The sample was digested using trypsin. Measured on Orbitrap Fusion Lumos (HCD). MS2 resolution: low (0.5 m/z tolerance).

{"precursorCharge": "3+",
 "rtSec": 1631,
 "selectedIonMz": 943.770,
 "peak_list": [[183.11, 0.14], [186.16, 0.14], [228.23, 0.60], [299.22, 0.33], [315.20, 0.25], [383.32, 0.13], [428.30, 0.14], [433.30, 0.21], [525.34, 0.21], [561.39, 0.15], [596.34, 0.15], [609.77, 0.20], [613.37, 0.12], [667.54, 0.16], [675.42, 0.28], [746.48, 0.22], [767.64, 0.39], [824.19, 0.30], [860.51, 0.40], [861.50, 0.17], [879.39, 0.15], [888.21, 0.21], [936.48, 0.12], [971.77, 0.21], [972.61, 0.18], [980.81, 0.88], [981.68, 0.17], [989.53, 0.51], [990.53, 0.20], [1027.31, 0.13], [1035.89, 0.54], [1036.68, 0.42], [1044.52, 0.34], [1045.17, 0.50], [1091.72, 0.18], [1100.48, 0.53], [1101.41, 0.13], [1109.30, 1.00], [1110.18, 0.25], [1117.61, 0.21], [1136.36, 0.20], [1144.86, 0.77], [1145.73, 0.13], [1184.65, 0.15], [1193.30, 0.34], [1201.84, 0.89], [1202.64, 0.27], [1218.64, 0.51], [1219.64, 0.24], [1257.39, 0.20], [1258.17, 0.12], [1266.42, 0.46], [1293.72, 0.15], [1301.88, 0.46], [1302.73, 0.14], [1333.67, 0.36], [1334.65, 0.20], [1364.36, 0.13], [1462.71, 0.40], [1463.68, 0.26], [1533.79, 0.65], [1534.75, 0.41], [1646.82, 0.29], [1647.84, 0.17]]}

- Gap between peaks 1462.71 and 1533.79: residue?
  For a gap of 71.08, the match is alanine (A), with residue mass 71.04.

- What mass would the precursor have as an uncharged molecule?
  From (m/z − 1.00728) × 3 we get 2828.288 Da.

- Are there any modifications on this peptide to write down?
  No, none to report.

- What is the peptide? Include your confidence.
  1. LNAENAEQANQLAEDTKENANQGNSR (prob. 0.99)

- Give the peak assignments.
  228.23 b2, 299.22 b3, 428.30 b4, 433.30 y4, 525.34 b5-NH3, 561.39 y5, 596.34 b6-NH3, 609.77 y11++, 613.37 b6, 667.54 y12++, 675.42 y6, 746.48 y7, 767.64 y14++, 824.19 y15++, 860.51 y8, 861.50 y8 13C, 888.21 y16++, 980.81 y18++, 989.53 y9, 990.53 y9 13C, 1044.52 y19++, 1109.30 y20++, 1117.61 y10, 1144.86 y21++, 1201.84 y22++, 1218.64 y11, 1219.64 y11 13C, 1266.42 y23++, 1301.88 y24++, 1333.67 y12, 1334.65 y12 13C, 1462.71 y13, 1463.68 y13 13C, 1533.79 y14, 1534.75 y14 13C, 1646.82 y15, 1647.84 y15 13C

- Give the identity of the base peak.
  The signal at m/z 1109.30 corresponds to y20++, namely the last 20 residues (EQANQLAEDTKENANQGNSR), charge 2+.

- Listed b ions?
  b2, b3, b4 and b6.

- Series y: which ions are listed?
  y4, y5, y6, y7, y8, y9, y10, y11, y12, y13, y14, y15, y16, y18, y19, y20, y21, y22, y23 and y24.

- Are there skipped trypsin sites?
  1, namely after K17.